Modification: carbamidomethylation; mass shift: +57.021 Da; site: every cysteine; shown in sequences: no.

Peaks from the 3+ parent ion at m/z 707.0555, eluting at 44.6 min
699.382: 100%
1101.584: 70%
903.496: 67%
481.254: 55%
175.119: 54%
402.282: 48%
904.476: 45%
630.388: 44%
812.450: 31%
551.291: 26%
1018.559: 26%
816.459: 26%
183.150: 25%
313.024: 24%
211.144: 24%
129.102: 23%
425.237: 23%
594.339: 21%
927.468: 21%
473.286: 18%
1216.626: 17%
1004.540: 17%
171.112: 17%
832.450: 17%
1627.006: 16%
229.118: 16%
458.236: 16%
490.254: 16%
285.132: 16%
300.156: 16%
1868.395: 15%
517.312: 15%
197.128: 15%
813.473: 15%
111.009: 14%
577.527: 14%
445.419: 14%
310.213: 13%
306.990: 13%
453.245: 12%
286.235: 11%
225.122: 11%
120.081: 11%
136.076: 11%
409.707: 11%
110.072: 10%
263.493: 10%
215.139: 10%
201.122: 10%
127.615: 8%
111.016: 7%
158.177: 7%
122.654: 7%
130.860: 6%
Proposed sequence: IPVFHPLVDPTSGELDVKR
P(correct): 0.99
Runners-up: -
Molecular formula: C97H155N25O28; Calculated monoisotopic mass: 2118.1473 Da; Error: -1.3 ppm; Species: Homo sapiens; Measured neutral mass: 2118.145 Da
Annotation:
imm H 110.07
imm F 120.08
y1 175.12
a2 183.15
int PV 197.13
int LD-CO 201.12
b2 211.14
int LD 229.12
int FH 285.13
int GEL 300.16
b3 310.21
y3 402.28
int PLVD 425.24
int PVFH 481.25
y4 517.31
y10²⁺ 551.29
b5 594.34
y5 630.39
y7 816.46
y8 903.50
y9 1004.54
b9 1018.56
y10 1101.58
y11 1216.63

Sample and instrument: Derived from Homo sapiens. Precursor fragmentation: HCD.